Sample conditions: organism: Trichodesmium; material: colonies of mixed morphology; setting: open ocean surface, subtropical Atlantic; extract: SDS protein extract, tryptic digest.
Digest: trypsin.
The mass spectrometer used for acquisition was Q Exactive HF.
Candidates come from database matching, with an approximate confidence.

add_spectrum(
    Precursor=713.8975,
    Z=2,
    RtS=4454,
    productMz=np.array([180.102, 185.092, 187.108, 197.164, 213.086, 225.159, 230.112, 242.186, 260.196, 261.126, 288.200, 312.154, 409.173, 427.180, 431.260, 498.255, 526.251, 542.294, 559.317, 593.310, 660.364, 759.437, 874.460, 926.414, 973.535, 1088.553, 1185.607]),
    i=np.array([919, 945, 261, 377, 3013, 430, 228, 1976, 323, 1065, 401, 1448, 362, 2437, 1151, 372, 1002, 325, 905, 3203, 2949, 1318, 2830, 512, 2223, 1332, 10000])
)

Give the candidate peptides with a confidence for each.
LKPDVDVTQGNIK
How sure: very high

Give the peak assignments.
185.092 int. PD-CO, 213.086 int. PD, 225.159 b2-NH3, 230.112 int. TQ, 242.186 b2, 260.196 y2, 312.154 int. PDV, 427.180 int. PDVD, 431.260 y4, 526.251 int. PDVDV, 542.294 y5-NH3, 559.317 y5, 593.310 y11++, 660.364 y6, 759.437 y7, 874.460 y8, 973.535 y9, 1088.553 y10, 1185.607 y11

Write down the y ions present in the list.
y2, y4, y5, y6, y7, y8, y9, y10 and y11.

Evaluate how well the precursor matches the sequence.
Taking 713.8986 as the calculated m/z, the error equals -1.6 ppm.

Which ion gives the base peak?
Identity of m/z 1185.607: y11 - the last 11 residues (PDVDVTQGNIK), charge 1+.

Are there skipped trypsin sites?
None present.